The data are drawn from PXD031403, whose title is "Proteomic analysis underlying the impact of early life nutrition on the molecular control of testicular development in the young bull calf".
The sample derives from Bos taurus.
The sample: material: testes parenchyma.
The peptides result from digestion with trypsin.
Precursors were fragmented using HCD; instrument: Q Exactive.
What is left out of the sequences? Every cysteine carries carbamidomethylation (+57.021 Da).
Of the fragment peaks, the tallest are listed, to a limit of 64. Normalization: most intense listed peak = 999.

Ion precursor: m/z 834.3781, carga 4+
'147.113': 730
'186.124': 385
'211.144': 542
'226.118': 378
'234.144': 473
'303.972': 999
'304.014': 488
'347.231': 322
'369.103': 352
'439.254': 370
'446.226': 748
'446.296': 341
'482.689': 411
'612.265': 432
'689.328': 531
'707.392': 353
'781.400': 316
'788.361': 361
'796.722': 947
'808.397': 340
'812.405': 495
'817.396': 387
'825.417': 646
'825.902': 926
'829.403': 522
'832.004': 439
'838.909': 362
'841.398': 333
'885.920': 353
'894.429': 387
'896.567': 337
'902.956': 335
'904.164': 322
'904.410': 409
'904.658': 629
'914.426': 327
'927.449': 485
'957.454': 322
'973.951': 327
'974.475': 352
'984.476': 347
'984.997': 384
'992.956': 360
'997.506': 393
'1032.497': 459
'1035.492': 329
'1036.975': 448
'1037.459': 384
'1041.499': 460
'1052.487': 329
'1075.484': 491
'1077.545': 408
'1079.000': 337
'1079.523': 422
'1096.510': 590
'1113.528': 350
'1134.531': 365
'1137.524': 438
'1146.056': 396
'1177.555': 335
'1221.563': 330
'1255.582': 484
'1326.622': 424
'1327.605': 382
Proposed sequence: EM(+15.99)EENFSVEAANYQDTIGRLQDEIQNM(+15.99)K
Est. probability: 0.90
Calculated monoisotopic mass: 3333.4766 Da
Explained intensity: 16%
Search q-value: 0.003
Protein match: Vimentin (VIM, P48616)
Neutral mass: 3333.483 Da
Matched peaks:
m/z 147.113: y1 +K
m/z 1134.531: y9
m/z 781.400: y13++
m/z 838.909: y14++ +D
m/z 902.956: y15++ +Q
m/z 984.476: y16++ +Y
m/z 1041.499: y17++ +N
m/z 1221.563: b21++
m/z 829.403: y7-CH4SO
m/z 894.429: y15-NH3++
m/z 1032.497: y17-H2O++